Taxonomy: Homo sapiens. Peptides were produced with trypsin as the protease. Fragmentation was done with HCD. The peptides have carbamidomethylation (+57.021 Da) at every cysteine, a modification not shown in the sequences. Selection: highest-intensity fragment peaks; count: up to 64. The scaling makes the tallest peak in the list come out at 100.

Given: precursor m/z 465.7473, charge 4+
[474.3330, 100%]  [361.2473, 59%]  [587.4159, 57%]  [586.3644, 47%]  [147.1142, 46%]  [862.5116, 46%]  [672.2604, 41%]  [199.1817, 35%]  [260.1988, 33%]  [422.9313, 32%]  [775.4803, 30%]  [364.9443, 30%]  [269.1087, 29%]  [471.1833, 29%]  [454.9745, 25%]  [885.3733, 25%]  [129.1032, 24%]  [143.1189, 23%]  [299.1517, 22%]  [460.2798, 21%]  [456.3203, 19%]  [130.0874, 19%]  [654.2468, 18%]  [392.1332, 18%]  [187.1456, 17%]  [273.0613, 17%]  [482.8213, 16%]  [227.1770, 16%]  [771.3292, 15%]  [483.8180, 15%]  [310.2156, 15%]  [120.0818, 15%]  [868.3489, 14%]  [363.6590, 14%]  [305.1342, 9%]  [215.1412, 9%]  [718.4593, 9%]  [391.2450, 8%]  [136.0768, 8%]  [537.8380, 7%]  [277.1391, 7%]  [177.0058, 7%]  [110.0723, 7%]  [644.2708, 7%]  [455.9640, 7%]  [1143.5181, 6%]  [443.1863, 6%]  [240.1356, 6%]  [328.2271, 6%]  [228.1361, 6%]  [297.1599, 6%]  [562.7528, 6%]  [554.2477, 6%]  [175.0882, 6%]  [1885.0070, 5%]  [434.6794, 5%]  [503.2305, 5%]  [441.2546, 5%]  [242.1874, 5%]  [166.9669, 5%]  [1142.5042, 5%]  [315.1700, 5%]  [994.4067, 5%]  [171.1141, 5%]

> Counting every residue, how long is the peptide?
Length: 17 residues.

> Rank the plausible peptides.
M[Oxidation]HWSNVGGLSGMILTLK
ID confidence: fairly high, 95%
Other contenders: n/a

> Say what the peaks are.
ion	m/z
Imm-H	110.0723
y1-H2O	129.1032
y1-NH3	130.0874
int GL-CO	143.1189
y1	147.1142
int GL	171.1141
int LT-CO	187.1456
int IL-CO	199.1817
int LT	215.1412
int IL	227.1770
int GGL	228.1361
y2-H2O	242.1874
y2	260.1988
int ILT-H2O	310.2156
int GGLS	315.1700
int ILT	328.2271
y3	361.2473
b8-NH3(2+)	434.6794
b8(2+)	443.1863
y4-H2O	456.3203
b3	471.1833
y4	474.3330
b11-H2O(2+)	562.7528
y5	587.4159
b5-H2O	654.2468
b5	672.2604
y6	718.4593
b6	771.3292
y7	775.4803
y8	862.5116
b8-NH3	868.3489
b8	885.3733
b11	1142.5042

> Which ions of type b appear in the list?
b3, b5, b6, b8 and b11.

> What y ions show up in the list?
y1, y2, y3, y4, y5, y6, y7 and y8.

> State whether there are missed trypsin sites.
There are none.